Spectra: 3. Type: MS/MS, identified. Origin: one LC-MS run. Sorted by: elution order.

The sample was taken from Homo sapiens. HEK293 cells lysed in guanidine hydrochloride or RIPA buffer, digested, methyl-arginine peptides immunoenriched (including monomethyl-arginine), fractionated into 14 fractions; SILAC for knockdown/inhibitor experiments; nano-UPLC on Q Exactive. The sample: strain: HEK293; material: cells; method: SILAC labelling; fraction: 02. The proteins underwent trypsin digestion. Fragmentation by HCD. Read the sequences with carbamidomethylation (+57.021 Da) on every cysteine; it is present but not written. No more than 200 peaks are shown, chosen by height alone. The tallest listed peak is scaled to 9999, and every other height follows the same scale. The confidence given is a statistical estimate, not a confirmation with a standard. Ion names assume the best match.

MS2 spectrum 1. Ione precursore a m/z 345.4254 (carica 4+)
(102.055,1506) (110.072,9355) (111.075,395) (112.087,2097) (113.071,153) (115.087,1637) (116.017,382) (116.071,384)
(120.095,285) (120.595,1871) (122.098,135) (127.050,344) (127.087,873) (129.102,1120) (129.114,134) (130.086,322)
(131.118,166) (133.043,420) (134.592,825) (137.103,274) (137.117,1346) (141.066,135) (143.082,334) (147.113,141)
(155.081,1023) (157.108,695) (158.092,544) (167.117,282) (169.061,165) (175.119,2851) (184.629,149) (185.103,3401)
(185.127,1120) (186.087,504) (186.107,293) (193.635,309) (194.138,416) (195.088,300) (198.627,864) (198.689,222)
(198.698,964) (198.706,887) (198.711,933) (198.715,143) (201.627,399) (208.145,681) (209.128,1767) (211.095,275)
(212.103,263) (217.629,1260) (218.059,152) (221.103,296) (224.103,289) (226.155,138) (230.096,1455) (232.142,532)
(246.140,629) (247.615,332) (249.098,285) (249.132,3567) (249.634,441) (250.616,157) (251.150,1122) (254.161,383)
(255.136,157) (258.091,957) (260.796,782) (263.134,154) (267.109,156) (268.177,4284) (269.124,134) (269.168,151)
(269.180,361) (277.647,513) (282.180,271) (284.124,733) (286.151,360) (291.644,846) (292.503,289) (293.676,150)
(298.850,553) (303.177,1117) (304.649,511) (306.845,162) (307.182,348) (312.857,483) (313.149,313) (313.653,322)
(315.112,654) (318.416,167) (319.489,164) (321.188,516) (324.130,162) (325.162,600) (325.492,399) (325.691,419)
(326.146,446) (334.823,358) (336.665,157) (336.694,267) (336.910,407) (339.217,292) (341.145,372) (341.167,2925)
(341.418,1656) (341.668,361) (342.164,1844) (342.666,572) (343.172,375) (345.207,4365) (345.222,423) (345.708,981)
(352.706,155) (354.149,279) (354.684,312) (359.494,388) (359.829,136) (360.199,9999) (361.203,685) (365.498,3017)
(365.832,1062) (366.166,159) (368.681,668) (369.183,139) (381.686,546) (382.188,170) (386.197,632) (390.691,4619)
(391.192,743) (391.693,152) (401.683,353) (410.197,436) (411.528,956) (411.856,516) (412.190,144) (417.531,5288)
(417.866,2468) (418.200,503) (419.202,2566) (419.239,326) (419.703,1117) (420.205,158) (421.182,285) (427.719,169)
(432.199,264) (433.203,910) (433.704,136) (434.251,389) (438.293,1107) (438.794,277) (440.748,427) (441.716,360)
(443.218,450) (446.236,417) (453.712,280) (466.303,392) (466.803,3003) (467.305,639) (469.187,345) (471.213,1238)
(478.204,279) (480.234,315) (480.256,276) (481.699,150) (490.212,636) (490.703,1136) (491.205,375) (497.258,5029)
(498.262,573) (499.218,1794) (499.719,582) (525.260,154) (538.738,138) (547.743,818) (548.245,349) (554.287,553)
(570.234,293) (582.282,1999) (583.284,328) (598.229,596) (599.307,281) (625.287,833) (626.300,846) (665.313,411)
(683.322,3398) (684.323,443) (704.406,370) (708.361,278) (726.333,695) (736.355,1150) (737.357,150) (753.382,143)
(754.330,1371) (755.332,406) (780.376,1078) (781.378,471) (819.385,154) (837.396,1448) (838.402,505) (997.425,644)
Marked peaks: 175.119 y1 +R; 303.177 y2 +Q; 360.199 y3 +G; 497.258 y4 +H; 249.132 y4^2+; 626.300 y5 +E; 313.653 y5^2+; 683.322 y6 +G; 342.164 y6^2+; 780.376 y7 +P; 390.691 y7^2+; 260.796 y7^3+; 837.396 y8 +G; 419.202 y8^2+; 997.425 y9 +C; 499.218 y9^2+; 547.743 y10^2+ +P; 365.498 y10^3+; 417.531 y11^3+ +R; 599.307 b5; 753.382 b7 +PG; 441.716 b8^2+ +E; 157.108 y1-H2O; 158.092 y1-NH3; 286.151 y2-NH3; 343.172 y3-NH3; 480.234 y4-NH3; 304.649 y5-H2O^2+; 665.313 y6-H2O; 381.686 y7-H2O^2+; 819.385 y8-H2O; 410.197 y8-H2O^2+; 490.212 y9-H2O^2+; 490.703 y9-NH3^2+; 538.738 y10-H2O^2+; 268.177 b2-NH3; 134.592 b2-NH3^2+; 525.260 b4-NH3; 263.134 b4-NH3^2+; 582.282 b5-NH3; 291.644 b5-NH3^2+; 736.355 b7-NH3; 368.681 b7-NH3^2+; 433.203 b8-NH3^2+; 341.167 parent-NH3^4+; 127.087 int GP-CO; 155.081 int GP; 186.087 int GQ; 195.088 int HG; 212.103 int GPG; 218.059 int CG; 230.096 int PC-CO; 249.098 int EH-H2O; 254.161 int RP; 258.091 int PC; 267.109 int EH; 284.124 int PGE; 315.112 int PCG; 324.130 int GEH; 341.145 int GPGE; 421.182 int PGEH; 469.187 int PCGPG; 471.213 int RPCG; 478.204 int PGEHG; 598.229 int PCGPGE; 102.055 E immonium; 110.072 H immonium; 112.087 R-NH3 immonium; 129.114 R immonium; 133.043 C(cam) immonium; 111.075 H immonium isotope; 249.634 y4^2+ isotope; 269.180 b2-NH3 isotope; 341.418 parent-NH3^4+ isotope; 341.668 parent-NH3^4+ 2nd isotope; 342.666 y6^2+ isotope; 361.203 y3 isotope; 365.832 y10^3+ isotope; 366.166 y10^3+ 2nd isotope; 369.183 b7-NH3^2+ isotope; 382.188 y7-H2O^2+ isotope; 391.192 y7^2+ isotope; 391.693 y7^2+ 2nd isotope; 417.866 y11^3+ isotope; 418.200 y11^3+ 2nd isotope; 419.703 y8^2+ isotope; 420.205 y8^2+ 2nd isotope; 433.704 b8-NH3^2+ isotope; 491.205 y9-NH3^2+ isotope; 498.262 y4 isotope; 499.719 y9^2+ isotope; 548.245 y10^2+ isotope; 583.284 b5-NH3 isotope; 684.323 y6 isotope; 737.357 b7-NH3 isotope; 781.378 y7 isotope; 838.402 y8 isotope
Sequence: KRPCGPGEHGQR (99%)
Theoretical neutral mass: 1377.6684 Da; From protein: 28S rRNA (uridine-N(3))-methyltransferase (SPOUT1, Q5T280); Position in protein: 7-18

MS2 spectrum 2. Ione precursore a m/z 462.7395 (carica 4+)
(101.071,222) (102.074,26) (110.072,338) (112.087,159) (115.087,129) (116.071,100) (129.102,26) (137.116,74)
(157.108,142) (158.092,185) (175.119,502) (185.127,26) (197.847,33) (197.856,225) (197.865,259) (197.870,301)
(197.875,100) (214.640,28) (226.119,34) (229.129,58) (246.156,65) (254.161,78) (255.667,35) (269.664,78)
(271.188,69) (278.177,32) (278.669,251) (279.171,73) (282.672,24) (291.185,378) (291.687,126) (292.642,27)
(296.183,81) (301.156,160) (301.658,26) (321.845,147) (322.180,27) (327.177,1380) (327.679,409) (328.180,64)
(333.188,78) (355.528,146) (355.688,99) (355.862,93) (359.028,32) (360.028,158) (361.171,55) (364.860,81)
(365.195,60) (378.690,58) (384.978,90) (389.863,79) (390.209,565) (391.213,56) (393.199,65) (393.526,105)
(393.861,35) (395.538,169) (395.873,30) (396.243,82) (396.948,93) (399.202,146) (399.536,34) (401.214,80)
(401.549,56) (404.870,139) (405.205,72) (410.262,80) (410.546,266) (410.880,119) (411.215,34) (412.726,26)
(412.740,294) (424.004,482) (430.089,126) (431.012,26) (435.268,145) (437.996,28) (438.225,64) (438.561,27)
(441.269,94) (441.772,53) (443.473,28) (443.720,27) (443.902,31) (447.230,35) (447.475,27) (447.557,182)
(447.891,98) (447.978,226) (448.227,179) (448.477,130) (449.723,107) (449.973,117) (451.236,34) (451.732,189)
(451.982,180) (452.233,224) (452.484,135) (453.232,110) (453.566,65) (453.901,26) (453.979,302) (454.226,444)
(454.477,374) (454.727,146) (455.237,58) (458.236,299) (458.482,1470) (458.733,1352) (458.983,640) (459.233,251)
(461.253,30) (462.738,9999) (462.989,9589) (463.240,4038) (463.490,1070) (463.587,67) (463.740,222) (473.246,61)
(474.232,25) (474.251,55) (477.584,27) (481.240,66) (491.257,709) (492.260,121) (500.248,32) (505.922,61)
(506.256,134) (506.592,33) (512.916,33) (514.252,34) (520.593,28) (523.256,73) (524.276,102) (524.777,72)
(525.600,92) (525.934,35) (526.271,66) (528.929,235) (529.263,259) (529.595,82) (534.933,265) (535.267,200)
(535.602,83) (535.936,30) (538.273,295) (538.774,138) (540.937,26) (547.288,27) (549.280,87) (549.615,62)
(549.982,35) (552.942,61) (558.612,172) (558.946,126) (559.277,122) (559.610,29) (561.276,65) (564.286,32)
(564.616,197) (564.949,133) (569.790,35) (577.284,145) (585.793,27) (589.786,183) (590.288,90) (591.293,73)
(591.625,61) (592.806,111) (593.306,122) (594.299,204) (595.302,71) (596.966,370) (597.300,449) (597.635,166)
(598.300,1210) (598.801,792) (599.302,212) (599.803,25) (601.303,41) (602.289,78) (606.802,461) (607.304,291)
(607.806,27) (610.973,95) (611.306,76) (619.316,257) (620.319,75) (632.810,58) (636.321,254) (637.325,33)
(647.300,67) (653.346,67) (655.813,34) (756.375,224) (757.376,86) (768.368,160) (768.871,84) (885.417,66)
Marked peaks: 175.119 y1 +R; 246.156 y2 +A; 333.188 y3 +S; 390.209 y4 +G; 491.257 y5 +T; 619.316 y6 +Q; 756.375 y7 +H; 378.690 y7^2+; 885.417 y8 +E; 569.790 y10^2+ +PR; 598.300 y11^2+ +G; 399.202 y11^3+; 655.813 y12^2+ +D; 768.368 y14^2+ +PQ; 564.616 y15^3+ +R; 157.108 b2^2+ +RR; 410.262 b3 +P; 269.664 b4^2+ +Q; 653.346 b5 +D; 327.177 b5^2+; 355.688 b6^2+ +G; 321.845 b8^3+ +PR; 364.860 b9^3+ +E; 410.546 b10^3+ +H; 505.922 b13^3+ +QTG; 534.933 b14^3+ +S; 558.612 b15^3+ +A; 158.092 y1-NH3; 229.129 y2-NH3; 473.246 y5-H2O; 474.232 y5-NH3; 601.303 y6-H2O; 602.289 y6-NH3; 301.156 y6-H2O^2+; 561.276 y10-NH3^2+; 589.786 y11-NH3^2+; 647.300 y12-NH3^2+; 296.183 b2-NH3; 636.321 b5-NH3; 538.273 b9-NH3^2+; 606.802 b10-NH3^2+; 458.236 parent-H2O^4+; 458.482 parent-NH3^4+; 462.738 parent^4+; 226.119 int PQ; 254.161 int RP; 101.071 Q immonium; 110.072 H immonium; 112.087 R-NH3 immonium; 102.074 Q immonium isotope; 301.658 y6-H2O^2+ isotope; 322.180 b8^3+ isotope; 327.679 b5^2+ isotope; 328.180 b5^2+ 2nd isotope; 365.195 b9^3+ isotope; 391.213 y4 isotope; 399.536 y11^3+ isotope; 410.880 b10^3+ isotope; 411.215 b10^3+ 2nd isotope; 458.733 parent-NH3^4+ isotope; 458.983 parent-NH3^4+ 2nd isotope; 459.233 parent-NH3^4+ 3rd isotope; 462.989 parent^4+ isotope; 463.240 parent^4+ 2nd isotope; 463.490 parent^4+ 3rd isotope; 492.260 y5 isotope; 535.267 b14^3+ isotope; 535.602 b14^3+ 2nd isotope; 535.936 b14^3+ 3rd isotope; 538.774 b9-NH3^2+ isotope; 558.946 b15^3+ isotope; 559.277 b15^3+ 2nd isotope; 559.610 b15^3+ 3rd isotope; 564.949 y15^3+ isotope; 590.288 y11-NH3^2+ isotope; 598.801 y11^2+ isotope; 599.302 y11^2+ 2nd isotope; 599.803 y11^2+ 3rd isotope; 607.304 b10-NH3^2+ isotope; 607.806 b10-NH3^2+ 2nd isotope; 620.319 y6 isotope; 637.325 b5-NH3 isotope; 757.376 y7 isotope; 768.871 y14^2+ isotope
Sequence: RRPQDGPREHQTGSAR (99%)
Theoretical neutral mass: 1846.9259 Da; From protein: Histone-lysine N-methyltransferase SETD1A (SETD1A, O15047); Position in protein: 1480-1495

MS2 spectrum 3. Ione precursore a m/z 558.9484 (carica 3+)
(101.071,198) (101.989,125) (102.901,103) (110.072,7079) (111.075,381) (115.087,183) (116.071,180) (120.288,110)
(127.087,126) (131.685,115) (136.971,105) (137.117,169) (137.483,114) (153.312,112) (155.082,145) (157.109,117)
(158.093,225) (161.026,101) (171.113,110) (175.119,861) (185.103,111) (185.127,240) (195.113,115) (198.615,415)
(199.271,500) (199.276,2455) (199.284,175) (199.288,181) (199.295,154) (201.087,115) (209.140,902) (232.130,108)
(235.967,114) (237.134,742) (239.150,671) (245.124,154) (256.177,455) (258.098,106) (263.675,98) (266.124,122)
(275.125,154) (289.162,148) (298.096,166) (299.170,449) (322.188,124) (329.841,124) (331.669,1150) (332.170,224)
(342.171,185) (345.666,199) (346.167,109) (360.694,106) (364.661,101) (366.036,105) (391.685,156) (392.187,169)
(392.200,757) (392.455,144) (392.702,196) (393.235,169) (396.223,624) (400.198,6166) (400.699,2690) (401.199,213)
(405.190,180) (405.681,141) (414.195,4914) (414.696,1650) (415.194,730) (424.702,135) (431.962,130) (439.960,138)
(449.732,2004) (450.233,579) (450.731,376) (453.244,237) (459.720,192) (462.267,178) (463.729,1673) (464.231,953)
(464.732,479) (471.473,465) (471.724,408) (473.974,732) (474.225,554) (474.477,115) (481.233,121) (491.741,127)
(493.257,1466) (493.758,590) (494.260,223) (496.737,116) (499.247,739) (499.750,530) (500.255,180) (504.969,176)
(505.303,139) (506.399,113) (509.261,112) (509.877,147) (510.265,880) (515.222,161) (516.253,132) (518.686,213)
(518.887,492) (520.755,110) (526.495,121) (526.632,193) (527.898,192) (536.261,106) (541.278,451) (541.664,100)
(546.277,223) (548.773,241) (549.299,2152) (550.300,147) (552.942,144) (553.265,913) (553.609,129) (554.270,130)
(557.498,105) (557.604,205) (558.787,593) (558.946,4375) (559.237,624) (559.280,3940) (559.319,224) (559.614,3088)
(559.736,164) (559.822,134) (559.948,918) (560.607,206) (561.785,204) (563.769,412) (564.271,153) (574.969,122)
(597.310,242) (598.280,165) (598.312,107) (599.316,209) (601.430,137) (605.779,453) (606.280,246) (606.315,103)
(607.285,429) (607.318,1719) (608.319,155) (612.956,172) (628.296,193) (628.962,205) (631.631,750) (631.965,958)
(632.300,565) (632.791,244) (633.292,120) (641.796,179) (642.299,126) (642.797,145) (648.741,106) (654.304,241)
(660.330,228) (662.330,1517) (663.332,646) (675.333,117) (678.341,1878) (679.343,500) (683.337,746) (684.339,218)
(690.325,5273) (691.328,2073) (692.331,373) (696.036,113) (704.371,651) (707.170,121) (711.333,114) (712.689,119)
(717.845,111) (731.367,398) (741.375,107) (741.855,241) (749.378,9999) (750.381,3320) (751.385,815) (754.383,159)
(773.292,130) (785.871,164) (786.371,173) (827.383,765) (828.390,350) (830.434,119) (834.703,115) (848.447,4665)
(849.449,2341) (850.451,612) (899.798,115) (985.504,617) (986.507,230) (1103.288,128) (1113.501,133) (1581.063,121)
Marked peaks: 175.119 y1 +R; 462.267 y4 +SLS; 549.299 y5 +S; 678.341 y6 +E; 749.378 y7 +A; 848.447 y8 +V; 985.504 y9 +H; 493.257 y9^2+; 561.785 y10^2+ +H; 641.796 y11^2+ +C; 256.177 b2 +VR; 393.235 b3 +H; 553.265 b4 +C; 690.325 b5 +H; 345.666 b5^2+; 827.383 b6 +H; 414.195 b6^2+; 463.729 b7^2+ +V; 499.247 b8^2+ +A; 563.769 b9^2+ +E; 607.285 b10^2+ +S; 157.109 y1-H2O; 158.093 y1-NH3; 245.124 y2-NH3; 660.330 y6-H2O; 731.367 y7-H2O; 830.434 y8-H2O; 632.791 y11-H2O^2+; 239.150 b2-NH3; 405.190 b6-H2O^2+; 405.681 b6-NH3^2+; 598.280 b10-H2O^2+; 741.855 b13-H2O^2+; 662.330 a5; 552.942 parent-H2O^3+; 558.946 parent^3+; 171.113 int VA; 201.087 int AE; 209.140 int HV-CO; 237.134 int HV; 275.125 int HH; 298.096 int HC; 110.072 H immonium; 111.075 H immonium isotope; 346.167 b5^2+ isotope; 414.696 b6^2+ isotope; 415.194 b6^2+ 2nd isotope; 464.231 b7^2+ isotope; 464.732 b7^2+ 2nd isotope; 493.758 y9^2+ isotope; 494.260 y9^2+ 2nd isotope; 499.750 b8^2+ isotope; 500.255 b8^2+ 2nd isotope; 550.300 y5 isotope; 554.270 b4 isotope; 559.280 parent^3+ isotope; 559.614 parent^3+ 2nd isotope; 559.948 parent^3+ 3rd isotope; 564.271 b9^2+ isotope; 633.292 y11-H2O^2+ isotope; 642.299 y11^2+ isotope; 642.797 y11^2+ 2nd isotope; 663.332 a5 isotope; 679.343 y6 isotope; 691.328 b5 isotope; 692.331 b5 2nd isotope; 750.381 y7 isotope; 751.385 y7 2nd isotope; 828.390 b6 isotope; 849.449 y8 isotope; 850.451 y8 2nd isotope; 986.507 y9 isotope
Sequence: VRHCHHVAESSLSR (99%)
Theoretical neutral mass: 1673.8169 Da; From protein: F-box/LRR-repeat protein 15 (FBXL15, Q9H469); Position in protein: 252-265